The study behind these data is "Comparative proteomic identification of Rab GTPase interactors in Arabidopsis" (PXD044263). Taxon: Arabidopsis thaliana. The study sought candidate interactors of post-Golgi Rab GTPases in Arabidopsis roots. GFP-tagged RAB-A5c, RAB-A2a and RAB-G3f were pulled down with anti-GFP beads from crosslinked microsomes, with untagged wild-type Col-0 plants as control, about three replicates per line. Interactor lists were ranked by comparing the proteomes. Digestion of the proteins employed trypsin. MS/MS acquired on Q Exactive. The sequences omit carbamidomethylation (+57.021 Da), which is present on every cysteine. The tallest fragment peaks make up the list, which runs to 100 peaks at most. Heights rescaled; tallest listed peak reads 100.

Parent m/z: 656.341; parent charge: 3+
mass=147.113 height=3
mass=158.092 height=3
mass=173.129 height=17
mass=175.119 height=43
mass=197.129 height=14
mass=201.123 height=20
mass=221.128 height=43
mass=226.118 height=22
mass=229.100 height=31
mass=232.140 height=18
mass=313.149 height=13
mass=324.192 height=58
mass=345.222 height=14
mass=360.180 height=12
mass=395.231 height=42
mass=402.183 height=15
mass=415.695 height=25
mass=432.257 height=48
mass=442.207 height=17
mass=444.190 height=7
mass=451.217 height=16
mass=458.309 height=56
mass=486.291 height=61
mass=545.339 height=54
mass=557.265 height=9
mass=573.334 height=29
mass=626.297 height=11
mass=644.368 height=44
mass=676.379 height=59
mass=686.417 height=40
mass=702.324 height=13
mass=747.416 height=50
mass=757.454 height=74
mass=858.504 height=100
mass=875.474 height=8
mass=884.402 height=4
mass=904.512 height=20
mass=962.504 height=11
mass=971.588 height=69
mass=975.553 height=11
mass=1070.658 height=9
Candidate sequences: {"TFPQSMISLSQAMISLGR": "very strong"}
PTMs: none | Molecular formula: C85H143N23O26S2 | Calculated monoisotopic mass: 1966.0016 Da | Intensity explained: 31% | Backbone bonds with an ion: 9 of 17 | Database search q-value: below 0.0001 | Measured neutral mass: 1966.001 Da | Residues whose order the peaks leave open: T1-L9
Fragment ions: 676.379 -> y6; 545.339 -> y5; 747.416 -> y7; 432.257 -> y4; 175.119 -> y1; 221.128 -> a2; 232.140 -> y2; 345.222 -> y3; 313.149 -> internal PQS; 962.504 -> y9; 875.474 -> y8; 444.190 -> internal PQSM; 158.092 -> y1-17